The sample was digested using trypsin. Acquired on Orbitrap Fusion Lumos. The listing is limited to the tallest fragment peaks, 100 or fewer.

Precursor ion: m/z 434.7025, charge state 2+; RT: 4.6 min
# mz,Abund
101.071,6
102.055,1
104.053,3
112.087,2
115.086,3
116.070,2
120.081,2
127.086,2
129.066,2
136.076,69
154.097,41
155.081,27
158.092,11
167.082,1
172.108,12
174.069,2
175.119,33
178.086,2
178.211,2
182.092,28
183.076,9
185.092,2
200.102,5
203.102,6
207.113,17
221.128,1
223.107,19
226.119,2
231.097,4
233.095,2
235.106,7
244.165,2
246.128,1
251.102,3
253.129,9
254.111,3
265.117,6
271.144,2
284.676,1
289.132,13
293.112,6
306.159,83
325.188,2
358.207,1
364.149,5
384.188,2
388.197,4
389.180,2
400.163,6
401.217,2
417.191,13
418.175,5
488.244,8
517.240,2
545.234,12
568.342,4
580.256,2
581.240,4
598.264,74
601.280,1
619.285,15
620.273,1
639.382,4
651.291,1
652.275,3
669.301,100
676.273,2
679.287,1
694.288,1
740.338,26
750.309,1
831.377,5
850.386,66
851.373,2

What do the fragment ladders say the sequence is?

For precursor m/z 434.7025 and charge 2+: neutral mass 867.390 Da.

The y series is read from the C-terminus and starts from water plus a proton (19.018):
y1 175.119: +156.101 = R
y2 306.159: +131.040 = M
y4 598.264: +292.105 = a gap (could be E + Y, in either order)
y5 669.301: +71.037 = A
y6 740.338: +71.037 = A
From the end of the y ladder to the whole peptide (MH+): 128.06 = Q

b series, reading in from the N-terminus, initial value a proton (1.007):
b2 200.102: +199.095 = a gap (could be A + Q, in either order)
b ion 694.288: +494.186 = an unresolved gap
Step from the final b ion to the whole peptide (MH+ - H2O): 156.10 = R

Putting the steps together: QAA{292.105}MR. This is not a full sequence.

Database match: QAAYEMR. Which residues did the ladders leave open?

YE weighs 292.106, for the gap of 292.105.
Whole peptide: calculated 867.391 Da, measured 867.390.

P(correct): 99%
Annotation: a1 at 101.071, imm. E at 102.055, imm. M at 104.053, imm. R-NH3 at 112.087, imm. Y at 136.076, y1-NH3 at 158.092, a2 at 172.108, y1 at 175.119, b2-H2O at 182.092, b2-NH3 at 183.076, b2 at 200.102, internal AY-CO at 207.113, internal AY at 235.106, b3-H2O at 253.129, b3-NH3 at 254.111, internal YE-CO at 265.117, y2-NH3 at 289.132, internal YE at 293.112, y2 at 306.159, internal AYE at 364.149, y3-H2O at 417.191, y3-NH3 at 418.175, b5-H2O at 545.234, y4-H2O at 580.256, y4-NH3 at 581.240, y4 at 598.264, y5-H2O at 651.291, y5-NH3 at 652.275, y5 at 669.301, b6-H2O at 676.273, b6 at 694.288, y6 at 740.338